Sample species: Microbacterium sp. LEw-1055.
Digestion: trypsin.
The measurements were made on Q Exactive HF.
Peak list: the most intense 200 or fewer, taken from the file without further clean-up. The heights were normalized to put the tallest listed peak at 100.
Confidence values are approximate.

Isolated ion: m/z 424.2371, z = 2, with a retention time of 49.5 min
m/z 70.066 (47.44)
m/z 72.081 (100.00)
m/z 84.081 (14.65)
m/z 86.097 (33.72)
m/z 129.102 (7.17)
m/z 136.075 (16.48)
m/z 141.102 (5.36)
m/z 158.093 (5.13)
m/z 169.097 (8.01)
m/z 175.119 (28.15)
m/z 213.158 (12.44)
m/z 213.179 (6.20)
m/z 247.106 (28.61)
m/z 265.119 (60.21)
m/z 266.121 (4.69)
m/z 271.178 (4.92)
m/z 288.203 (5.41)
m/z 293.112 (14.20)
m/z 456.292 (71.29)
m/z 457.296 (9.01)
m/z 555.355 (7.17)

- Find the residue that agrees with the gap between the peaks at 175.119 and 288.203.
  A residue mass of 113.084, that of leucine or isoleucine (L/I), matches the observed gap of 113.084.

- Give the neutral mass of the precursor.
  Computed: 846.460 Da. Method: (m/z − 1.00728) × 2.

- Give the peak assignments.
  y1 +R = 175.119; y2 +L = 288.203; y4 +PA = 456.292; y5 +V = 555.355; b2 +EY = 293.112; y1-NH3 = 158.093; y2-NH3 = 271.178; a2 = 265.119; internal PA-CO = 141.102; internal PA = 169.097; imm(P) = 70.066; imm(V) = 72.081; imm(L/I) = 86.097; imm(Y) = 136.075; a2 13C = 266.121; y4 13C = 457.296

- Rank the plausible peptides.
  EYVPALR
Probability: 98%
Other candidates: none in contention

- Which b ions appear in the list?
  b2.

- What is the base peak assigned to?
  m/z 72.081: imm(V), the immonium ion of valine.